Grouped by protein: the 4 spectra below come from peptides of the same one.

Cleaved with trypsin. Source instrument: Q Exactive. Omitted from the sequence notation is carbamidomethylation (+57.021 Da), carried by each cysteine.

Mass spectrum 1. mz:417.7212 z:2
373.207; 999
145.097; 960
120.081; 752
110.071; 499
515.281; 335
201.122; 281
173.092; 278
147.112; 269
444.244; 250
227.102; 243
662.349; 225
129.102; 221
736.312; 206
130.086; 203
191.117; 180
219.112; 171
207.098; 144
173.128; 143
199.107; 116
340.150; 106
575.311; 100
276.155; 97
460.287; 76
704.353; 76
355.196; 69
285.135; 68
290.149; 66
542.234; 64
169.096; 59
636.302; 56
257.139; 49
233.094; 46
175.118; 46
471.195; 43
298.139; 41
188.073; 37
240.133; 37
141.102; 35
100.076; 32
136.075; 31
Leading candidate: TAFAAPEK
Certainty: 0.99
Peaks accounted for:
- y3+, 373.207
- a2+, 145.097
- immonium F, 120.081
- y5+, 515.281
- b2+, 173.092
- y1+, 147.112
- y4+, 444.244
- internal PE, 227.102
- y6+, 662.349
- y1-H2O+, 129.102
- y1-NH3+, 130.086
- internal AF-CO, 191.117
- internal AF, 219.112
- internal PE-CO, 199.107
- y2+, 276.155
- y3-H2O+, 355.196
- internal AFA, 290.149
- internal AP, 169.096
- internal APE, 298.139
- internal AAP, 240.133
- internal AP-CO, 141.102

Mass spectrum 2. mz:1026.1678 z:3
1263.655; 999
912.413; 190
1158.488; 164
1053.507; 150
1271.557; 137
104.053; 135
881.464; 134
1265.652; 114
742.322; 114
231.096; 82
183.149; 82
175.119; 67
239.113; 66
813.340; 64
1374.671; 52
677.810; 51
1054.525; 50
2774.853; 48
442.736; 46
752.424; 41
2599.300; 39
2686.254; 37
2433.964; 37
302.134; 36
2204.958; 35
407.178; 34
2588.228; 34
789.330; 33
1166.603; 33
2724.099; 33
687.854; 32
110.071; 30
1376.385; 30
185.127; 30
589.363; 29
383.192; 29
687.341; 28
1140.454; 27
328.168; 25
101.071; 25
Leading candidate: HTPYNEAVDMITEALQPLGDEYVTTLR
Certainty: 0.99
Peaks accounted for:
- y11+, 1263.655
- b8+, 912.413
- b10+, 1158.488
- y9+, 1053.507
- b11+, 1271.557
- immonium M, 104.053
- y7+, 881.464
- b6+, 742.322
- internal TE, 231.096
- y1+, 175.119
- b2+, 239.113
- b7+, 813.340
- y12-NH3+, 1374.671
- b12-H2O++, 677.810
- y6+, 752.424
- internal TEA, 302.134
- b7++, 407.178
- y10+, 1166.603
- y12-NH3++, 687.854
- immonium H, 110.071
- internal AL, 185.127
- y5+, 589.363
- internal PLGD, 383.192
- y12-H2O++, 687.341
- b10-H2O+, 1140.454
- immonium Q, 101.071

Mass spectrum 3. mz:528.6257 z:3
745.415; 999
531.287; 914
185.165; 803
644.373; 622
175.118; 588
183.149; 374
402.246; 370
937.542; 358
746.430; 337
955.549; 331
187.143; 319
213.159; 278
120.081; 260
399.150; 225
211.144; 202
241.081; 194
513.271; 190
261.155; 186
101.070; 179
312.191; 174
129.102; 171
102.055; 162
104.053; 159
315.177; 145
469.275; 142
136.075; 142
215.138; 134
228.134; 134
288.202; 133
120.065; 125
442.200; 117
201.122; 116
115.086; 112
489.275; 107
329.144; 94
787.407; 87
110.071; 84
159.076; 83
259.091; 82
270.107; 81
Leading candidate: LVEEGTPLTIENLR
Certainty: 0.99
Peaks accounted for:
- y6+, 745.415
- y4+, 531.287
- a2+, 185.165
- y5+, 644.373
- y1+, 175.118
- internal PL-CO, 183.149
- y3+, 402.246
- y8-H2O+, 937.542
- y8+, 955.549
- internal LT-CO, 187.143
- b2+, 213.159
- internal PL, 211.144
- internal EE-H2O, 241.081
- y4-H2O+, 513.271
- internal TPL, 312.191
- immonium E, 102.055
- y8-H2O++, 469.275
- internal LT, 215.138
- internal NL, 228.134
- y2+, 288.202
- internal GT, 159.076
- internal EE, 259.091

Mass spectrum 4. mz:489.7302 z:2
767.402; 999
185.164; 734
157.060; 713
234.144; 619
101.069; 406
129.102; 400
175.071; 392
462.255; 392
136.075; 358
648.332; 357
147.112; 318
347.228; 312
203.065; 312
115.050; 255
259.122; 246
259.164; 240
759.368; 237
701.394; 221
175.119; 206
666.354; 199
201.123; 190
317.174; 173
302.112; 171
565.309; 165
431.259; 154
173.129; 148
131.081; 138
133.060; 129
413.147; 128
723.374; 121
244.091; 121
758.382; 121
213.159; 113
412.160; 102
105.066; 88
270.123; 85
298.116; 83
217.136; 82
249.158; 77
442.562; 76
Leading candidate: SDQWDLSK
Certainty: 0.99
Peaks accounted for:
- y2+, 234.144
- immonium Q, 101.069
- y1-H2O+, 129.102
- a2+, 175.071
- y4+, 462.255
- y5+, 648.332
- y1+, 147.112
- y3+, 347.228
- b2+, 203.065
- y6-NH3+, 759.368
- y6-H2O+, 758.382

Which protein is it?
Oligopeptidase F (HMPREF9195_00828, A0AA87NN43, Treponema medium).

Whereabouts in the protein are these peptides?
SDQWDLSK (15-22), TAFAAPEK (49-56), HTPYNEAVDMITEALQPLGDEYVTTLR (324-350), LVEEGTPLTIENLR (482-495).

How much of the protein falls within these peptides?
57 of 610 residues covered (9%).